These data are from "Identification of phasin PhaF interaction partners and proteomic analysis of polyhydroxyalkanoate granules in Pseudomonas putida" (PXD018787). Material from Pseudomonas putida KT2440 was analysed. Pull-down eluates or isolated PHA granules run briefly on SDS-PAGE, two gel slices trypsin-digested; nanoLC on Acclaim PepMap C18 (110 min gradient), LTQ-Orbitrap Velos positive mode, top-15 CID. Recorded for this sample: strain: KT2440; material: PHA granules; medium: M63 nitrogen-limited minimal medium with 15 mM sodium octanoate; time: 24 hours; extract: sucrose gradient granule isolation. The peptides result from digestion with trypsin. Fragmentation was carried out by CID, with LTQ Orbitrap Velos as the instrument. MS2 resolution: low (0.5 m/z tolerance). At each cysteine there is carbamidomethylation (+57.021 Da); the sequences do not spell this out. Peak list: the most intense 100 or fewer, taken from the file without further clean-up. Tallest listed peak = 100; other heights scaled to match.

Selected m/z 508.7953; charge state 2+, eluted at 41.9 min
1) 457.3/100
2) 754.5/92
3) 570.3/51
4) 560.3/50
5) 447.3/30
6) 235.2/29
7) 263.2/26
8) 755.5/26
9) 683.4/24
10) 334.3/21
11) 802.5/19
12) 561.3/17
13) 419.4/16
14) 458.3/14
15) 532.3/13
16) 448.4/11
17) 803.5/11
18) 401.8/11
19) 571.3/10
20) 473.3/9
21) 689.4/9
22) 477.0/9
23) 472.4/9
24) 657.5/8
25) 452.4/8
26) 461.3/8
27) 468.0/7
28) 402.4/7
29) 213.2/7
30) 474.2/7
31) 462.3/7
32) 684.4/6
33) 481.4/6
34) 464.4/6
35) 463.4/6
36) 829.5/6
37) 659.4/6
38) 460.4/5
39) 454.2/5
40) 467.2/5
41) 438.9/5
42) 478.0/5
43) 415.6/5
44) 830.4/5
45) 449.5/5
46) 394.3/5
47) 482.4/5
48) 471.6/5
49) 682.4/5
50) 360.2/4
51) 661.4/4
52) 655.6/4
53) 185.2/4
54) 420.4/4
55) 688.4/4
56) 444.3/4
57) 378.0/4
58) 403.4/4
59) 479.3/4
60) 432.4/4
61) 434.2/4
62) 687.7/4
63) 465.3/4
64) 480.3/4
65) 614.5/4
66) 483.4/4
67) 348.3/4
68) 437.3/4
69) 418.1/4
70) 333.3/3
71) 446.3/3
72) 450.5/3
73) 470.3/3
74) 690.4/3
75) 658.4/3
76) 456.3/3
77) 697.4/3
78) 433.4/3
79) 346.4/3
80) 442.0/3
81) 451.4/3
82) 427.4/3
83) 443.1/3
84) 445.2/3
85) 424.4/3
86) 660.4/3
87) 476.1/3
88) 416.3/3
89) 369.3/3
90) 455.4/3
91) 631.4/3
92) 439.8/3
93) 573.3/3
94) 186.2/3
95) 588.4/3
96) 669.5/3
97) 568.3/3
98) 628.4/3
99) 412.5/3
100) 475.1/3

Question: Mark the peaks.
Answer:
a2: 235.2
b2: 263.2
b3: 334.3
y3: 360.2
b4: 447.3
b4 iso1: 448.4
y4: 457.3
y4 iso1: 458.3
b5: 560.3
b5 iso1: 561.3
y5: 570.3
y5 iso1: 571.3
b6: 657.5
b6 iso1: 658.4
y6: 683.4
y6 iso1: 684.4
y7: 754.5
y7 iso1: 755.5

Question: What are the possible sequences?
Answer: YVALIPNAR [very strong]

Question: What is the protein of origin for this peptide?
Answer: Hydrolase, alpha/beta fold family (PP_4540, Q88EC6), residues 222 to 230.

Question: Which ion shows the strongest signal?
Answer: Identity of m/z 457.3: y4 - the last 4 residues (PNAR), charge 1+.

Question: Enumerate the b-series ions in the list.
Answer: b2, b3, b4, b5 and b6.